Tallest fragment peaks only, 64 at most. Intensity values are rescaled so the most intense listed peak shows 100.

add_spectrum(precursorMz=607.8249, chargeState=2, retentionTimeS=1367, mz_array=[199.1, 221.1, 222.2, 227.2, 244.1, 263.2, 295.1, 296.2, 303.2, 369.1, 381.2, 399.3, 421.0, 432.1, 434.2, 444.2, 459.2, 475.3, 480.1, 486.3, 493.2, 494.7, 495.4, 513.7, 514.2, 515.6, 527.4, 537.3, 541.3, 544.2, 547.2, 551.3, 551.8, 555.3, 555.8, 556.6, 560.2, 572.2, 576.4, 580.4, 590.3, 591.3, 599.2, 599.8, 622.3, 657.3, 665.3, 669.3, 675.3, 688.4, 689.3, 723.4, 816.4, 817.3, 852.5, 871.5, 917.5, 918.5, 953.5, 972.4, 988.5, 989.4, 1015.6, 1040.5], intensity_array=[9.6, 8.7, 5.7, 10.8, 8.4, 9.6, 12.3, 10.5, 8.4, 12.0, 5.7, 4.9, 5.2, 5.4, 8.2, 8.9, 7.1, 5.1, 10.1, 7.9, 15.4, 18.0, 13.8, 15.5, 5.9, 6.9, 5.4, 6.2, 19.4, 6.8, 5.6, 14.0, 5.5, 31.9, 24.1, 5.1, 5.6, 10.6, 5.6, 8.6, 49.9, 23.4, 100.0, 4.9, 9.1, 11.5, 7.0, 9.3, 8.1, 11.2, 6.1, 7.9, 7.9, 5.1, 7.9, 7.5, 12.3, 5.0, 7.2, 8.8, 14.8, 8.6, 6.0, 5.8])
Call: LLATQQQEQR
Posterior probability: 0.99
Not ruled out: none close
Modifications: none
Share of listed intensity explained: 36%
Backbone bonds with an ion: 9 of 9
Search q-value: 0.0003
Source protein: LisH domain-containing protein (AB1Y20_000876, A0AB34K9Y6)
Position in protein: 1150-1159
Neutral mass: 1213.635 Da
Residues whose order the peaks leave open: none
Explained peaks: 599.2 (prec-H2O++), 494.7 (y8++), 988.5 (y8), 551.3 (y9++), 917.5 (y7), 688.4 (y5), 227.2 (b2), 199.1 (a2), 989.4 (y8 13C), 303.2 (y2), 816.4 (y6), 689.3 (y5 13C), 1040.5 (b9), 381.2 (b4-H2O), 560.2 (y4), 432.1 (y3), 527.4 (b5), 817.3 (y6 13C), 918.5 (y7 13C), 399.3 (b4)

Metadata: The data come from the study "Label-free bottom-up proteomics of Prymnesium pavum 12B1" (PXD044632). Source organism: Prymnesium parvum. Recorded for this sample: strain: 12B1; material: lyophilized cell pellet; extract: tryptic peptides (urea/SDS lysate). Proteolysis was carried out with trypsin. The instrument was Orbitrap Fusion, and the fragmentation method was CID. Low-resolution MS/MS; allow 0.5 m/z on fragment masses.